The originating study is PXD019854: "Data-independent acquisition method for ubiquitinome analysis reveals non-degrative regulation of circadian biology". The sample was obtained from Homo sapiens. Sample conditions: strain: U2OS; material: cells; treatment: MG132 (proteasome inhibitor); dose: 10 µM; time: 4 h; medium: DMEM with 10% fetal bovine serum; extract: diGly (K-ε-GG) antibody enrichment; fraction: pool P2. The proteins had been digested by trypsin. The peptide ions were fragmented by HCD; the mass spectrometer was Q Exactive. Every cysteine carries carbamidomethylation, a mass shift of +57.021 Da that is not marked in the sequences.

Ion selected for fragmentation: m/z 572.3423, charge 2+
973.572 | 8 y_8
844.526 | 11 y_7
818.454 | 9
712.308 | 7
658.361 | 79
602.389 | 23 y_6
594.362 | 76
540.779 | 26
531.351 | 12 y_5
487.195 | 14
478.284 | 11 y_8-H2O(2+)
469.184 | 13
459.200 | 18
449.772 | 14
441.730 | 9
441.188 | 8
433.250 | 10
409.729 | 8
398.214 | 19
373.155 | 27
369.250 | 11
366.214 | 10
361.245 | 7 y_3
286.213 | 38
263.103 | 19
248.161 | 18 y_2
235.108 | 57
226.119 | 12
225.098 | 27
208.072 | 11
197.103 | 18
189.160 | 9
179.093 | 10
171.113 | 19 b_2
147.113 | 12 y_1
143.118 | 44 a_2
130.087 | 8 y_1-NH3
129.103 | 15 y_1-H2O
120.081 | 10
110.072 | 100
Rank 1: GLEK[GG]AGLLTK
Match confidence: very high
Modified residues: a diglycine remnant of ubiquitin on K4 | Molecular formula: C50H90N14O16 | Intensity explained: 22% | Bond coverage: 7 of 9 | Neutral mass: 1142.670 Da | Order not fixed by the main ion series: G1-L2, G6-L7